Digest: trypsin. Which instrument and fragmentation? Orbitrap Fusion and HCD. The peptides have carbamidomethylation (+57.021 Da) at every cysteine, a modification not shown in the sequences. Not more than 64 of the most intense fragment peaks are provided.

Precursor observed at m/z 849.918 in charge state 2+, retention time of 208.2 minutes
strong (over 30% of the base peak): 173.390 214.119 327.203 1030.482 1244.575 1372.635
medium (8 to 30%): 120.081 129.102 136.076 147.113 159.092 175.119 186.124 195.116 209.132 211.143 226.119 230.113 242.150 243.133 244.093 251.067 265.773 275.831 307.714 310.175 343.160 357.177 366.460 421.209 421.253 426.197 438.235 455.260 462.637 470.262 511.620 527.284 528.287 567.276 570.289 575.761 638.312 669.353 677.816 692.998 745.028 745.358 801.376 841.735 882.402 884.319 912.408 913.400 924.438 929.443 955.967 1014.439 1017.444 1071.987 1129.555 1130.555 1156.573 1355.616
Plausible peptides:
#1 [Carbamyl]-GLLQDVTQYAEQYK: 90%
Modifications: carbamylation on the N-terminus
Chemical formula: C75H115N19O26
Cleavages seen: 12 of 13
Neutral mass: 1697.821 Da
Residues whose order the peaks leave open: G1-L2
Fragment annotation:
y1-H2O 129.102
Y immonium 136.076
y1 147.113
a2 186.124
b2 214.119
int(TQ) 230.113
int(LQ) 242.150
int(QD) 244.093
y2 310.175
b3 327.203
int(QDV) 343.160
int(LQD) 357.177
y3-NH3 421.209
y3 438.235
b4 455.260
int(LLQD) 470.262
y4 567.276
b5 570.289
y5 638.312
b6 669.353
y11-H2O^2+ 677.816
y6 801.376
y7-NH3 912.408
y7 929.443
y8 1030.482
y9 1129.555
y9 isotope 1130.555
y10 1244.575
y11-NH3 1355.616
y11 1372.635